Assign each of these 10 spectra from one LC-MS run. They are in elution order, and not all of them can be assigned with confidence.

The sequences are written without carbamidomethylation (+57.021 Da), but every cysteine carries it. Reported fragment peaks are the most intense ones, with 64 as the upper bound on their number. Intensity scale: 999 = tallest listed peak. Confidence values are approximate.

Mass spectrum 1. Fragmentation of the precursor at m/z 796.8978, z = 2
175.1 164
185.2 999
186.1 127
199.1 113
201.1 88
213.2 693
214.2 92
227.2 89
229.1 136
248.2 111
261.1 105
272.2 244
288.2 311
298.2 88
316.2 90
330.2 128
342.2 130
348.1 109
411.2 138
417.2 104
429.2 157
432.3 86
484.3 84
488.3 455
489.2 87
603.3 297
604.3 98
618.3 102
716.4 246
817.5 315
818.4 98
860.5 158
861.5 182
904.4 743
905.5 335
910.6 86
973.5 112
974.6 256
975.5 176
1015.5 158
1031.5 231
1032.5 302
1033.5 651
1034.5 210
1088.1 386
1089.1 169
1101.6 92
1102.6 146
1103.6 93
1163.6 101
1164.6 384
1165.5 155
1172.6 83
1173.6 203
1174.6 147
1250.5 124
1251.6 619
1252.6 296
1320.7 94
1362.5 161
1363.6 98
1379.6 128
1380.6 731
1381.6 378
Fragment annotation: 175.1 y1; 288.2 y2; 417.2 y3; 488.3 y4; 603.3 y5; 716.4 y6; 817.5 y7; 904.4 y8; 1033.5 y9; 1164.6 y10; 1251.6 y11; 1380.6 y12; 213.2 b2; 342.2 b3; 429.2 b4; 1015.5 y9-18; 411.2 b4-18; 973.5 b9-17; 185.2 a2; 489.2 y4 iso1; 604.3 y5 iso1; 818.4 y7 iso1; 905.5 y8 iso1; 1034.5 y9 iso1; 1165.5 y10 iso1; 1252.6 y11 iso1; 1381.6 y12 iso1
Best candidate: IVESMQ(deam)STLDAEIR [98%]
PTMs: deamidation on Q6 | Precursor mass error: +3.0 ppm | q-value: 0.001

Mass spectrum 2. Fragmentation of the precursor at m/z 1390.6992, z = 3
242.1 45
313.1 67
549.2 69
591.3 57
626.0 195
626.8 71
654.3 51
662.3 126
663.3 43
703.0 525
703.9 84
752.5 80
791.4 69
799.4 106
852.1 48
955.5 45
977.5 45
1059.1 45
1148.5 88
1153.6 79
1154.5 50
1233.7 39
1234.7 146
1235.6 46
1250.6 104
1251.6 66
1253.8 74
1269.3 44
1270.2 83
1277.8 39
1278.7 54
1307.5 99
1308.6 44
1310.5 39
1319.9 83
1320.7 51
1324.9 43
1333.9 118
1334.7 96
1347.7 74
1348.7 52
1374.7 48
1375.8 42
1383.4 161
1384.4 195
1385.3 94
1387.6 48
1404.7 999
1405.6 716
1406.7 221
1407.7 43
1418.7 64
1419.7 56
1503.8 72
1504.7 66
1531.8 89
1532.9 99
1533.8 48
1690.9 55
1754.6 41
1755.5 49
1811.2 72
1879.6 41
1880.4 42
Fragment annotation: 591.3 y5; 799.4 y7; 955.5 y9; 1153.6 y11; 1250.6 y12; 1307.5 y13; 654.3 y13^2+; 1404.7 y14; 703.0 y14^2+; 1503.8 y15; 752.5 y15^2+; 852.1 y17^2+; 1319.9 y25^2+; 1532.9 y29^2+; 1879.6 y35^2+; 242.1 b2; 313.1 b3; 549.2 b5; 791.4 b7; 977.5 b9; 1347.7 b12; 1418.7 b13; 1531.8 b14; 1148.5 b20^2+; 1333.9 b24^2+; 1383.4 b25^2+; 1387.6 y14-17; 626.0 y12^2+ or y19^3+; 662.3 y6 or b6; 1384.4 precursor-18^3+; 1154.5 y11 iso1; 1251.6 y12 iso1; 1308.6 y13 iso1; 1348.7 b12 iso1; 1405.6 y14 iso1; 1419.7 b13 iso1; 1504.7 y15 iso1
Best candidate: LQAVHLEGEKEIAIYQDDLEGDAQVPGPPTGVHASEISR as its M+1 isotope [95%]
PTMs: none | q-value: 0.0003 | Species: Homo sapiens

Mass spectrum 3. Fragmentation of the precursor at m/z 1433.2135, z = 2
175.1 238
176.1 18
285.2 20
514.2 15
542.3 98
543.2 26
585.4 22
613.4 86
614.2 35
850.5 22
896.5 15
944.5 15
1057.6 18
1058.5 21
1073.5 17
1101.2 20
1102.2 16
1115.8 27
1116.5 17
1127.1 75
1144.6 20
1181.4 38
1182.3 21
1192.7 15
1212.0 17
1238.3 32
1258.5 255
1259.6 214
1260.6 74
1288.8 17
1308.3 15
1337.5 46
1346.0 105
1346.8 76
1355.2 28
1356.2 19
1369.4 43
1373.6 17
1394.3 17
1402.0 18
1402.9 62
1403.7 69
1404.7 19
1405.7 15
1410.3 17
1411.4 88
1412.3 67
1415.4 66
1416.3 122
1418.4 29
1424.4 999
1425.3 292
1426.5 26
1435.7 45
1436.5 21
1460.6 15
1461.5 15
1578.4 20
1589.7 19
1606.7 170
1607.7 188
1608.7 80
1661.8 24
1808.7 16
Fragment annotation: 175.1 y1; 1073.5 y8; 1144.6 y9; 1258.5 y10; 1373.6 y11; 285.2 b2; 542.3 b4; 613.4 b5; 944.5 b8; 1057.6 b9; 1606.7 b14; 1115.8 b19^2+; 1346.0 b23^2+; 585.4 a5; 543.2 b4 iso1; 614.2 b5 iso1; 1259.6 y10 iso1; 1607.7 b14 iso1
Best candidate: KRQEAPPHIFSISDNAYQFMLTDR as its M+1 isotope [65%] or KRQEAPPHIFSISDN(deam)AYQFMLTDR [30%]

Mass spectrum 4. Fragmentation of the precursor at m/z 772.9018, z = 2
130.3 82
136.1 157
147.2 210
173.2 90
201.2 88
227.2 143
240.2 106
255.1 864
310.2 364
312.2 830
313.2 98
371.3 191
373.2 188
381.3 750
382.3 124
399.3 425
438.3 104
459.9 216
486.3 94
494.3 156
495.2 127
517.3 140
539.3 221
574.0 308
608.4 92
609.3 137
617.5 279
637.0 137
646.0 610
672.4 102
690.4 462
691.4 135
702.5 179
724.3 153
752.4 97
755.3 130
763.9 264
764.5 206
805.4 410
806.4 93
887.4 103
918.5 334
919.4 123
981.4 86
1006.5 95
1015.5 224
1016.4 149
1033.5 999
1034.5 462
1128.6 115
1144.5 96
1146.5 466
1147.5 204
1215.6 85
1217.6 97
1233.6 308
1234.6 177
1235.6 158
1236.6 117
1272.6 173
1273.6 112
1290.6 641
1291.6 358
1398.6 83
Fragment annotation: 147.2 y1; 310.2 y2; 438.3 y3; 539.3 y4; 1033.5 y8; 517.3 y8^2+; 1146.5 y9; 574.0 y9^2+; 1233.6 y10; 617.5 y10^2+; 1290.6 y11; 646.0 y11^2+; 702.5 y12^2+; 255.1 b2; 312.2 b3; 399.3 b4; 1006.5 b9; 1398.6 b12; 887.4 y7-17; 1015.5 y8-18; 1128.6 y9-18; 1215.6 y10-18; 1272.6 y11-18; 381.3 b4-18; 494.3 b5-18; 1217.6 b11-18; 227.2 a2; 371.3 a4; 763.9 precursor-18^2+; 136.1 Y immonium; 382.3 b4-18 iso1; 1034.5 y8 iso1; 1147.5 y9 iso1; 1234.6 y10 iso1; 1291.6 y11 iso1
Best candidate: (fo)-LLGSIEIDHTQYK [90%]
PTMs: formylation on the N-terminus | Precursor mass error: +0.5 ppm | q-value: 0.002 | Species: Homo sapiens

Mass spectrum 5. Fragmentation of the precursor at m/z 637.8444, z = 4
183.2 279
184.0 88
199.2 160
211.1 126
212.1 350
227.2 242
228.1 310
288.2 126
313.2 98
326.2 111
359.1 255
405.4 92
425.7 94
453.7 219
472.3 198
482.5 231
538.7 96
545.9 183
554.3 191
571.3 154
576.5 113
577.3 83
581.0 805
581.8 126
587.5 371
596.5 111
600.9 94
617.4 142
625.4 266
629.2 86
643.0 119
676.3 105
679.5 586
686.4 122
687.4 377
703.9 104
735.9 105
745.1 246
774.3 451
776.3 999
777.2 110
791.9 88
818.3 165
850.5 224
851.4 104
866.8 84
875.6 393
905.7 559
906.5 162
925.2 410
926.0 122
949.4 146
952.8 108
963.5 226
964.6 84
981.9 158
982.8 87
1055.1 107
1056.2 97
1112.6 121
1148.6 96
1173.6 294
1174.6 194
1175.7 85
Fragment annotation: 288.2 y2; 554.3 y4; 625.4 y5; 313.2 y5^2+; 405.4 y7^2+; 963.5 y9; 482.5 y9^2+; 1173.6 y11; 587.5 y11^2+; 545.9 y15^3+; 875.6 y16^2+; 925.2 y17^2+; 981.9 y18^2+; 1055.1 y19^2+; 1112.6 y20^2+; 228.1 b2; 643.0 y12-18^2+; 211.1 b2-17; 679.5 b12-18^2+; 964.6 y9 iso1; 1174.6 y11 iso1
Best candidate: LNPN(deam)FLVDFGKEPLGPALAHELR [50%] or LNPNFLVDFGKEPLGPALAHELR as its M+1 isotope [10%] or LN(deam)PNFLVDFGKEPLGPALAHELR [5%] or another sequence or form [35%]

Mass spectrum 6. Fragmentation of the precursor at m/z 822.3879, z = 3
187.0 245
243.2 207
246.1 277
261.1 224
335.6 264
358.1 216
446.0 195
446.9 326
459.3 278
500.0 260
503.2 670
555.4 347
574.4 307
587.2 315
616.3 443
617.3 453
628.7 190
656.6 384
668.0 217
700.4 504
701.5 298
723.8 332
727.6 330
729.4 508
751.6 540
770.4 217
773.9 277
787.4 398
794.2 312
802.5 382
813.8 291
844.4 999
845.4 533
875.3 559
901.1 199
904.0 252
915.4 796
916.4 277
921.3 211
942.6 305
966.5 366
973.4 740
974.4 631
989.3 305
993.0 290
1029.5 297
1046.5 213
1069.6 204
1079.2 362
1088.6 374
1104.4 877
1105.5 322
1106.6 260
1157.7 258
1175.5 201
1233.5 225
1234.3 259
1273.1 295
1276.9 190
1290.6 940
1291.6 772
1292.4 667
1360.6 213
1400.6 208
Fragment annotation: 246.1 y2; 503.2 y4; 616.3 y5; 729.4 y6; 844.4 y7; 973.4 y8; 1104.4 y9; 1233.5 y10; 1290.6 y11; 587.2 b5; 700.4 b6; 787.4 b7; 915.4 b8; 1046.5 b9; 1175.5 b10; 358.1 y3-17; 770.4 b7-17; 1029.5 b9-17; 617.3 y10^2+ or b11^2+; 701.5 b6 iso1; 845.4 y7 iso1; 916.4 b8 iso1; 1105.5 y9 iso1; 1291.6 y11 iso1
Best candidate: KLETDISQMQ(deam)GEMEDILQEAR [65%] or KLETDISQMQGEMEDILQEAR as its M+1 isotope [20%] or KLETDISQ(deam)MQGEMEDILQEAR [5%]
Species: Homo sapiens

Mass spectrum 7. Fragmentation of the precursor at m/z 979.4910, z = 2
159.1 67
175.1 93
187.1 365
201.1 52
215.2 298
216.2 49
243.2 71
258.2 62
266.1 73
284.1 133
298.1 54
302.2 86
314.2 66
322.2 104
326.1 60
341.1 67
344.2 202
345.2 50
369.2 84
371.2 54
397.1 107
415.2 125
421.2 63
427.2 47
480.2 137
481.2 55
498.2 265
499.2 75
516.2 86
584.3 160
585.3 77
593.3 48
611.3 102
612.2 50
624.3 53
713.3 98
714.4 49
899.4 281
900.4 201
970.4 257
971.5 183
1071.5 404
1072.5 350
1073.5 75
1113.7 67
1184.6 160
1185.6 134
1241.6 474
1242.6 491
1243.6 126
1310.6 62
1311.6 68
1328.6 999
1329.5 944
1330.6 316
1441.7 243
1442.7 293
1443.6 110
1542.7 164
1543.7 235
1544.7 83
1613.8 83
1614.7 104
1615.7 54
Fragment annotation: 175.1 y1; 322.2 y2; 421.2 y3; 584.3 y4; 713.3 y5; 899.4 y7; 970.4 y8; 1071.5 y9; 1184.6 y10; 593.3 y10^2+; 1241.6 y11; 1328.6 y12; 1441.7 y13; 1542.7 y14; 1613.8 y15; 215.2 b2; 344.2 b3; 415.2 b4; 516.2 b5; 1310.6 y12-18; 1311.6 y12-17; 326.1 b3-18; 397.1 b4-18; 498.2 b5-18; 611.3 b6-18; 187.1 a2; 585.3 y4 iso1; 612.2 b6-18 iso1; 714.4 y5 iso1; 900.4 y7 iso1; 971.5 y8 iso1; 1185.6 y10 iso1; 1329.5 y12 iso1
Best candidate: TLEATISGLTAGEEYVFR as its M+1 isotope [40%] or another sequence or form [60%]

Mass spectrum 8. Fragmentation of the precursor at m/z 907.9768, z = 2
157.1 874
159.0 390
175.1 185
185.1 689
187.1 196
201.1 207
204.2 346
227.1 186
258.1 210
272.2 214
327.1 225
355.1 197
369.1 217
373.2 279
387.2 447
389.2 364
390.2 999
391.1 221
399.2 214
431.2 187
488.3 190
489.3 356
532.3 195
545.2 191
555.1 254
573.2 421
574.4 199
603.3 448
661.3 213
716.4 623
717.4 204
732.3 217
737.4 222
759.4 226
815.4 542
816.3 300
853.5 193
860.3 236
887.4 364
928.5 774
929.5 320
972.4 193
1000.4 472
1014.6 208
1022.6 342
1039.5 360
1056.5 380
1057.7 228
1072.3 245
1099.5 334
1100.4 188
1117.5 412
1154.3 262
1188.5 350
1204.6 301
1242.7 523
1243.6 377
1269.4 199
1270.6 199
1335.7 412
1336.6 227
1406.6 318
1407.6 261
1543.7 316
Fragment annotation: none made
Best candidate: none found

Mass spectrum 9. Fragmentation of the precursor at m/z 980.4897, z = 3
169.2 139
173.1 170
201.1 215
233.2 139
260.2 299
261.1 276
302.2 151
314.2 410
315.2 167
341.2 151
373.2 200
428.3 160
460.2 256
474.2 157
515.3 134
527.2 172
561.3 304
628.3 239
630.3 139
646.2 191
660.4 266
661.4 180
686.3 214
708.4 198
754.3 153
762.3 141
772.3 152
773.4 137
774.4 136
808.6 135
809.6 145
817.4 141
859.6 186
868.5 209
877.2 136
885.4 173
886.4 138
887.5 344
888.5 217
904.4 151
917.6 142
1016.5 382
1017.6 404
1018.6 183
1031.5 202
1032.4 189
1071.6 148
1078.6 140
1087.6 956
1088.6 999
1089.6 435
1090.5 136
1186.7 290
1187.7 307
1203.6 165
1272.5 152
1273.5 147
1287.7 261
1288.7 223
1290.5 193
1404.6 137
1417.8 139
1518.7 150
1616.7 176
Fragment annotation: 260.2 y2; 373.2 y3; 460.2 y4; 561.3 y5; 660.4 y6; 888.5 y8; 1017.6 y9; 1088.6 y10; 1187.7 y11; 1417.8 y13; 1518.7 y14; 474.2 b5; 1031.5 b11; 1203.6 b13; 1290.5 b14; 1071.6 y10-17; 341.2 b4-18; 527.2 b6-18; 628.3 b7-18; 772.3 b9-18; 885.4 b10-18; 1272.5 b14-18; 646.2 b7 or b14^2+; 762.3 a9 or b16^2+; 917.6 y17-18^2+ or b19-18^2+; 1404.6 y28-18^2+ or b15-17; 1018.6 y9 iso1; 1089.6 y10 iso1; 1273.5 b14-18 iso1
Best candidate: LGTSDATGSLQGDSMTETVAEN(deam)IVTSILK [60%] or LGTSDATGSLQGDSMTETVAENIVTSILK as its M+1 isotope [25%] or another sequence or form [15%]
Species: Homo sapiens

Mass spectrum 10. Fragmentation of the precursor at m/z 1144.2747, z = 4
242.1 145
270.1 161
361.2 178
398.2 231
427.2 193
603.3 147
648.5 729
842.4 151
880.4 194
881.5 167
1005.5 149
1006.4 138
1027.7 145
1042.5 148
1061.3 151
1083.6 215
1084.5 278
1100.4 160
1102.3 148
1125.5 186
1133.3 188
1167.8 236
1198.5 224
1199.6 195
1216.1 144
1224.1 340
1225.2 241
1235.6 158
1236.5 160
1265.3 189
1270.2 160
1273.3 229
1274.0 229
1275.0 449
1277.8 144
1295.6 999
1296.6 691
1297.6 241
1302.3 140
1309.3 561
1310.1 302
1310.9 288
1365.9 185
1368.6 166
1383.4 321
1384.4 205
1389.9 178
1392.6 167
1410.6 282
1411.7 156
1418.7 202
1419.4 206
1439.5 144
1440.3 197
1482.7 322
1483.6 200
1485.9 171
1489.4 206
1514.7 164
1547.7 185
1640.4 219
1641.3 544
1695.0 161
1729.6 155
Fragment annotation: 361.2 y3; 603.3 y5; 1083.6 y9; 1198.5 y10; 1295.6 y11; 648.5 y11^2+; 1410.6 y12; 1275.0 y23^2+; 270.1 b2; 398.2 b3; 842.4 b7; 1005.5 b8; 1235.6 b10; 1042.5 b17^2+; 1167.8 b19^2+; 1224.1 b20^2+; 1274.0 b21^2+; 1309.3 b22^2+; 1482.7 b25^2+; 1547.7 b26^2+; 1640.4 b28^2+; 1392.6 y12-18; 242.1 a2 or y2-18; 1199.6 y10 iso1; 1296.6 y11 iso1; 1411.7 y12 iso1
Best candidate: K(fo)LKPESMYETWEDDMDGIHIVAFAEEADPDGFEFLETLK [50%] or (fo)-KLKPESMYETWEDDMDGIHIVAFAEEADPDGFEFLETLK [25%] or KLK(fo)PESMYETWEDDMDGIHIVAFAEEADPDGFEFLETLK [10%] or another sequence or form [15%]
Species: Homo sapiens

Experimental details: Species of origin: Homo sapiens. Sample conditions: material: skeletal muscle biopsy; clinical group: healthy (no neuromuscular disorder); extract: whole tissue protein lysate, tryptic digest. Enzyme used for proteolysis: trypsin. Fragmentation by HCD; spectra measured on Orbitrap Fusion Lumos. Fragments were measured at unit resolution, so match them within 0.5 m/z.